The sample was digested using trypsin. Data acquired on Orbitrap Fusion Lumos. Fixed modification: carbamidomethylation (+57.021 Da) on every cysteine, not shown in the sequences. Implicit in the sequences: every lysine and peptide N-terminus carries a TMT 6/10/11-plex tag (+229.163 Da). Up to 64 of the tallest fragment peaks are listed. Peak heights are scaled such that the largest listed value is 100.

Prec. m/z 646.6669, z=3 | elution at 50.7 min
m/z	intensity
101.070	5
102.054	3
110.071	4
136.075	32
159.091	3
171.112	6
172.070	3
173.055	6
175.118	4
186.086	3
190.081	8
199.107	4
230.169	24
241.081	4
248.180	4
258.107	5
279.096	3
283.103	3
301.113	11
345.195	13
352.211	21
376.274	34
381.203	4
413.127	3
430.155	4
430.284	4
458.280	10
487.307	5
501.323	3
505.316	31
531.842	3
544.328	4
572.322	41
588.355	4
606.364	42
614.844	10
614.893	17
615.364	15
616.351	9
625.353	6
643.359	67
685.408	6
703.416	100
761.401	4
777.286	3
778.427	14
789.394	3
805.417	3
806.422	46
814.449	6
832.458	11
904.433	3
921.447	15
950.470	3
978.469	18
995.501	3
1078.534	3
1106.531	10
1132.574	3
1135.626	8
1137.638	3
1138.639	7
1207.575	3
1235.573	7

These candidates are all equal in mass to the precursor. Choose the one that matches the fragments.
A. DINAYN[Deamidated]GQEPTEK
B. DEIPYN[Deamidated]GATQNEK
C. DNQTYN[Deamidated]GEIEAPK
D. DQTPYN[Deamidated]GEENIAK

It is A, DINAYN[Deamidated]GQEPTEK. A count of matched b and y ions gives 16 for A, 3 for B, 3 for C and 2 for D.

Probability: 0.99
Labelled peaks:
- 101.070: imm. Q
- 102.054: imm. E
- 136.075: imm. Y
- 171.112: PT-CO internal
- 173.055: N[Deamidated]G internal
- 186.086: NA internal
- 199.107: PT internal
- 230.169: cleaved tag
- 258.107: QE internal
- 279.096: YN[Deamidated] internal
- 301.113: N[Deamidated]GQ internal
- 345.195: b1+
- 352.211: y4++
- 376.274: y1+
- 430.155: N[Deamidated]GQE internal
- 430.284: a2+
- 458.280: b2+
- 487.307: y2-H2O+
- 505.316: y2+
- 544.328: a3+
- 572.322: b3+
- 588.355: y3-H2O+
- 606.364: y3+
- 615.364: a4+
- 625.353: b4-H2O+
- 643.359: b4+
- 685.408: y4-H2O+
- 703.416: y4+
- 778.427: a5+
- 789.394: b5-NH3+
- 806.422: b5+
- 814.449: y5-H2O+
- 832.458: y5+
- 921.447: b6+
- 950.470: a7+
- 978.469: b7+
- 1078.534: a8+
- 1106.531: b8+
- 1132.574: y8+
- 1207.575: a9+
- 1235.573: b9+